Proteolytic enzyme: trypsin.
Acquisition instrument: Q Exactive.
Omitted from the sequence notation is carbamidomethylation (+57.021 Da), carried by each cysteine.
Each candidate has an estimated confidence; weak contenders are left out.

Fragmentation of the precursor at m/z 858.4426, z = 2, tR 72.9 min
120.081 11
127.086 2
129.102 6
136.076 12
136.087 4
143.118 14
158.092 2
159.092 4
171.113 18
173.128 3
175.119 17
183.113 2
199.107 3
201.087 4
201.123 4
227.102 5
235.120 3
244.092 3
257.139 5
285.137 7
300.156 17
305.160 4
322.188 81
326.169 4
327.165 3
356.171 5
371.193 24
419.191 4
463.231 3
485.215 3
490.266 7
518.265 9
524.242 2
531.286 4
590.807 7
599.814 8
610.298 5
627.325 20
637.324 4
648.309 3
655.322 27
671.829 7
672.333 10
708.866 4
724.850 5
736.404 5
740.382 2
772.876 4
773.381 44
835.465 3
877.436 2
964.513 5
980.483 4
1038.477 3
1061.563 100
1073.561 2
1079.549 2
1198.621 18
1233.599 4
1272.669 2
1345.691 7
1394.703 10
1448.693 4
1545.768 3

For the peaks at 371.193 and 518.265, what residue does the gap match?
The gap comes to 147.072. The residue that fits is phenylalanine (F), residue mass 147.068.

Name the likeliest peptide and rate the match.
AVEAFHPEVVISDFR (confidence 0.99)

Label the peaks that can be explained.
y1: 175.119
y2: 322.188
y4: 524.242
y5: 637.324
y6: 736.404
y7: 835.465
y8: 964.513
y9: 1061.563
y9++: 531.286
y10: 1198.621
y10++: 599.814
y11: 1345.691
y12++: 708.866
y13: 1545.768
y13++: 773.381
b2: 171.113
b3: 300.156
b4: 371.193
b5: 518.265
b6: 655.322
b9: 980.483
b10: 1079.549
b13: 1394.703
y1-NH3: 158.092
y2-NH3: 305.160
y10-H2O++: 590.807
a2: 143.118
a5: 490.266
a6: 627.325
IS-CO internal: 173.128
IS-H2O internal: 183.113
PE-CO internal: 199.107
EA internal: 201.087
IS internal: 201.123
PE internal: 227.102
HP internal: 235.120
FH-CO internal: 257.139
FH internal: 285.137
PEV internal: 326.169
AFH internal: 356.171
HPEV internal: 463.231
EAFH internal: 485.215
Imm-F: 120.081

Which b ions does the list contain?
b2, b3, b4, b5, b6, b9, b10 and b13.

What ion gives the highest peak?
Identity of m/z 1061.563: y9 - the last 9 residues (PEVVISDFR), charge 1+.

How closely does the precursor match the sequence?
+1.6 ppm, based on a calculated m/z of 858.4412.

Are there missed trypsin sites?
None present.